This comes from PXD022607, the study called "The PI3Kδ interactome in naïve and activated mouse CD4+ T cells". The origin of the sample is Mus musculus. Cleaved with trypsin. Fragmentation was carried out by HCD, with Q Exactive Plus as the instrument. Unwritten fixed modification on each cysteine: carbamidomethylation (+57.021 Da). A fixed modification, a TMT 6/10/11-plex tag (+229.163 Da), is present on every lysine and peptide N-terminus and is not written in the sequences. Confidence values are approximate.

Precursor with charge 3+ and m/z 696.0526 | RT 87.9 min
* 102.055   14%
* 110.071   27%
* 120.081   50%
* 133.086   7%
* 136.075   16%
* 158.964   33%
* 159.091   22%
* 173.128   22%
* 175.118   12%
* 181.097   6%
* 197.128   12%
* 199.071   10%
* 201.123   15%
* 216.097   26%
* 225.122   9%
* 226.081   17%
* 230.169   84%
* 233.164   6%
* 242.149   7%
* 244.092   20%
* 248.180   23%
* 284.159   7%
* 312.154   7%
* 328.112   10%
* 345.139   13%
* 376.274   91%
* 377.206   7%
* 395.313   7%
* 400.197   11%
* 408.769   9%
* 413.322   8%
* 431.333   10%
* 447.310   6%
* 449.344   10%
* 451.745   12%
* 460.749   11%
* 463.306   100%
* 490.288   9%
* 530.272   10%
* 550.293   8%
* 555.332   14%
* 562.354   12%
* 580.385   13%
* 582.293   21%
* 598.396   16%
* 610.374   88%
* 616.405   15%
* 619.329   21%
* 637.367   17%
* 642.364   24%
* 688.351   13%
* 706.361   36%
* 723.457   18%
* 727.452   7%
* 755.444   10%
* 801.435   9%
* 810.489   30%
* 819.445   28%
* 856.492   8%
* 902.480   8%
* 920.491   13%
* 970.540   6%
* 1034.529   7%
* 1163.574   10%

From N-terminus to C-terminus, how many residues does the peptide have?
Residues: 14.

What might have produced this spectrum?
1. M(ox)LESITNELSLFSK (very strong)

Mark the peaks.
102.055  imm(E)
120.081  imm(F)
173.128  int. SI-CO
201.123  int. SI
216.097  int. TN
226.081  int. NE-H2O
230.169  whole tag
244.092  int. NE
345.139  int. TNE
376.274  y1
377.206  b1
463.306  y2
490.288  b2
555.332  b3-CH4SO
610.374  y3
619.329  b3
642.364  b4-CH4SO
688.351  b4-H2O
706.361  b4
723.457  y4
755.444  b5-CH4SO
801.435  b5-H2O
810.489  y5
819.445  b5
856.492  b6-CH4SO
902.480  b6-H2O
920.491  b6
970.540  b7-CH4SO
1034.529  b7
1163.574  b8

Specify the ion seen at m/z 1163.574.
m/z 1163.574, ion b8, the first 8 residues (MLESITNE), charge 1+.

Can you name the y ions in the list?
y1, y2, y3, y4 and y5.

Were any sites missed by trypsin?
None present.